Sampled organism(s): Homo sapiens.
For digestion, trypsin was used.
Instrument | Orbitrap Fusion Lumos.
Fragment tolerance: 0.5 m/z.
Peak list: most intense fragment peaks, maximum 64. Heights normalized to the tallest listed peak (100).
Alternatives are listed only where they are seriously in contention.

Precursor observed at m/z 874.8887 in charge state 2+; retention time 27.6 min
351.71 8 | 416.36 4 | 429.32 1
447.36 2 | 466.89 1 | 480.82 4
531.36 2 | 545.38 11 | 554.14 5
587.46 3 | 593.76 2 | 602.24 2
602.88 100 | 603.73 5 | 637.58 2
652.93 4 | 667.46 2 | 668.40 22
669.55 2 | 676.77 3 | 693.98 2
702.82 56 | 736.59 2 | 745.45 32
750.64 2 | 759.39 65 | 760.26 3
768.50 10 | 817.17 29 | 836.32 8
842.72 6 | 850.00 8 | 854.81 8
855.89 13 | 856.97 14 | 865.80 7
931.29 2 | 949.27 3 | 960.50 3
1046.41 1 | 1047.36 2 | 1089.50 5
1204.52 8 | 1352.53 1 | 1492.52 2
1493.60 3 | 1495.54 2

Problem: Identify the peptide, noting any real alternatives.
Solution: (tmt)-K(tmt)DEEEDMS(ph)LD
Estimated probability: 99%
Could also be: n/a

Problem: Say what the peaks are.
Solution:
587.46 → b1
960.50 → b4
1089.50 → b5
1204.52 → b6
602.88 → b6²⁺
668.40 → b7²⁺
447.36 → y4-H3PO4
949.27 → y8-H3PO4
702.82 → b8-H3PO4²⁺
759.39 → b9-H3PO4²⁺
545.38 → y4 or b5²⁺

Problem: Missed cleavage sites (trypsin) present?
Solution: 1, C-terminal to K1.

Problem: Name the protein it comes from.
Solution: Proteasomal ubiquitin receptor ADRM1 (ADRM1, Q16186), residues 398 to 407.

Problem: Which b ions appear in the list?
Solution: b1, b4, b5, b6 and b7.